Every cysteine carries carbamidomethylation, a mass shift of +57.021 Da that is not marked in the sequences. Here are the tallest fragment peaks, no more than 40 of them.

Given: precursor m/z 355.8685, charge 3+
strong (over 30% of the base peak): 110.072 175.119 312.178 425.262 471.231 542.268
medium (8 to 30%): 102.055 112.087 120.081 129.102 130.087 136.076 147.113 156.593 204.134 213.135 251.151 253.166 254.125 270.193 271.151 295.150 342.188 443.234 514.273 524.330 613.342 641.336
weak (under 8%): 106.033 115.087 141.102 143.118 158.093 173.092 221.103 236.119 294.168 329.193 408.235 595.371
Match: NRAEAVLHR
How sure: 99%
Modifications: none
Theoretical neutral mass: 1064.5839 Da
Mass error: -0.2 ppm
Intensity explained: 82%
Bonds covered: 7 of 8
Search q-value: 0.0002
Species: Mus musculus
Observed mass: 1064.584 Da
Order not shown by the fragments: N1-R2
Annotated peaks: 542.268 (b5), 425.262 (y3), 312.178 (y2), 175.119 (y1), 471.231 (b4), 110.072 (imm(H)), 641.336 (b6), 613.342 (a6), 514.273 (a5), 102.055 (imm(E)), 524.330 (y4), 213.135 (y3++), 156.593 (y2++), 271.151 (b2), 443.234 (a4), 251.151 (int. LH), 342.188 (b3), 295.150 (y2-NH3), 254.125 (b2-NH3), 112.087 (imm(R-NH3)), 294.168 (y2-H2O), 158.093 (y1-NH3), 408.235 (y3-NH3), 595.371 (y5), 236.119 (b4++)

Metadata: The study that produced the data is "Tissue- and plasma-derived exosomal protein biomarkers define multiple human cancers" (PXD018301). Organisms in this study: Homo sapiens and Mus musculus. The study profiles the proteome of exosomes and exomeres from cancer cell lines, tissue explants, plasma and other bodily fluids to find pan-exosome markers and cancer-specific exosomal protein biomarkers. Sample details: strain: 4T1 (breast cancer cell line); material: exosomes from cell culture supernatant; extract: sequential ultracentrifugation, tryptic digest. Protein digestion was performed with trypsin. These are HCD spectra.